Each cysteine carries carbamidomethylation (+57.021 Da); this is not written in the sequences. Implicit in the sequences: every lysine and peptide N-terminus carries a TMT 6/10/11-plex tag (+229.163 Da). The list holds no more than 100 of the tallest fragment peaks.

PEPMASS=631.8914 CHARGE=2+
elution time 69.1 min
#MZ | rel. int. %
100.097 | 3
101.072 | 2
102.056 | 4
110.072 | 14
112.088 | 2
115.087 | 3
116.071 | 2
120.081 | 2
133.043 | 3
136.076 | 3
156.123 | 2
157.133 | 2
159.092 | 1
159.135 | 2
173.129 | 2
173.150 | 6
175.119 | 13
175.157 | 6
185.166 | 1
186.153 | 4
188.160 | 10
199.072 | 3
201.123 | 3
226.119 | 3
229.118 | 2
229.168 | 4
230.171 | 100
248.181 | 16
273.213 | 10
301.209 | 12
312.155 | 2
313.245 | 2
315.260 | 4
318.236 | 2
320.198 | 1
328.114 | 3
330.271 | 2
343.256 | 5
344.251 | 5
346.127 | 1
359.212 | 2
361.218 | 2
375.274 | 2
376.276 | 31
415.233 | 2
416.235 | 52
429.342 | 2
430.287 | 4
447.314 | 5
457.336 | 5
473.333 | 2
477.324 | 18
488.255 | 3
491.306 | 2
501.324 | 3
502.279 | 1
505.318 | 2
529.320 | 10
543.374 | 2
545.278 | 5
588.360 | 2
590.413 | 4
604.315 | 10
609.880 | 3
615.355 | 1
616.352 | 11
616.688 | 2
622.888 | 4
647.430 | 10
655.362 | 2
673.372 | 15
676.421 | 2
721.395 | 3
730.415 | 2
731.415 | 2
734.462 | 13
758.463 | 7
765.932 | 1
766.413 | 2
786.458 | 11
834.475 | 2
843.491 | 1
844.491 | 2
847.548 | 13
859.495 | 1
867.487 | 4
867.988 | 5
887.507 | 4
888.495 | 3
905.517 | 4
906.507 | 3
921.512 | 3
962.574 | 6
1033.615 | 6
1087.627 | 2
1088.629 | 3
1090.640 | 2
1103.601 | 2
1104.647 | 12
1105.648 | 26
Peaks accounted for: 376.276 y1 | 477.324 y2 | 590.413 y3 | 647.430 y4 | 734.462 y5 | 847.548 y6 | 962.574 y7 | 301.209 b1 | 416.235 b2 | 529.320 b3 | 616.352 b4 | 673.372 b5 | 786.458 b6 | 887.507 b7 | 655.362 b5-H2O | 273.213 a1 | 501.324 a3 | 588.360 a4 | 758.463 a6 | 622.888 precursor-H2O 2+ | 230.171 intact tag
Rank 1: ADLSGITK
Match confidence: confident, 99%
PTMs: only the fixed ones; Molecular formula: C50[13C]8H101N11[15N]2O17; Calculated mass: 1261.7647 Da; Precursor error: +2.8 ppm; Bond coverage: 7 of 7; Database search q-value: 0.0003; Neutral mass: 1261.768 Da

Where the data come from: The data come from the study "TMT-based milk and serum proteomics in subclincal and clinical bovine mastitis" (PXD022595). Organism of origin: Bos taurus. Recorded for this sample: material: serum. Proteolytic enzyme: trypsin. The instrument used was Q Exactive.